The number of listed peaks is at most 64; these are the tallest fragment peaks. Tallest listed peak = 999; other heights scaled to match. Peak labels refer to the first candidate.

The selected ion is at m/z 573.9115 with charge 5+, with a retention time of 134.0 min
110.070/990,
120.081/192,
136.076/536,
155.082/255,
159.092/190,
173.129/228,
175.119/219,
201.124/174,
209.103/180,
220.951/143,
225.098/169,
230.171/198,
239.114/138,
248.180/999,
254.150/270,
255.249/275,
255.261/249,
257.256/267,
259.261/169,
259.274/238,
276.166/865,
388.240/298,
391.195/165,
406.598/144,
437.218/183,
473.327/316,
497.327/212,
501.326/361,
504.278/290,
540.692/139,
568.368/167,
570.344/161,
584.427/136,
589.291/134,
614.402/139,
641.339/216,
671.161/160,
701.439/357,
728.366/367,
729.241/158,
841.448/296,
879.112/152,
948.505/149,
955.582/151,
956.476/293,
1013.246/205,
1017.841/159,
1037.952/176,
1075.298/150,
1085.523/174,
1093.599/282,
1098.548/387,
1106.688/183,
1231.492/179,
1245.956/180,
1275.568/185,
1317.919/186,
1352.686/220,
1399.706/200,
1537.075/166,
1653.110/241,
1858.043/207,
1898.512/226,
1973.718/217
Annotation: 175.119 -> y1, 276.166 -> y2, 391.195 -> y3, 504.278 -> y4, 641.339 -> y5, 728.366 -> y6, 841.448 -> y7, 956.476 -> y8, 1098.548 -> y10, 501.326 -> b3, 614.402 -> b4, 701.439 -> b5, 473.327 -> a3, 254.150 -> int PGV, 110.070 -> imm(H), 136.076 -> imm(Y), 230.171 -> intact tag
Putative IDs:
* (+229.16)-IASLSLYDIAHTPGVAADLSHIDTR	99%
Modified residues: a TMT 6/10/11-plex tag on the N-terminus
Mass error: -0.8 ppm
Intensity explained: 39%
Bond coverage: 12 of 24
Species: Mytilus galloprovincialis
Observed mass: 2864.521 Da
Stretches of unproven order: I1-S3, L6-V15

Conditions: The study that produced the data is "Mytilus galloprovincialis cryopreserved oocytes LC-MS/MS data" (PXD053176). Sample origin: Mytilus galloprovincialis. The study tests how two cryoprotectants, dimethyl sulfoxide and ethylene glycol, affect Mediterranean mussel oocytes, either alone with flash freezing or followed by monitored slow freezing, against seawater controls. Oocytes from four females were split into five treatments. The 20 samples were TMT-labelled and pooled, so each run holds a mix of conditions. The sample: material: oocytes; multiplexed conditions: seawater control, DMSO 1.5 M, ethylene glycol 1.5 M, each cryoprotectant with flash freezing or monitored slow freezing; fraction: 5. Cleavage enzyme: trypsin. Note that the instrument was LTQ Orbitrap Elite.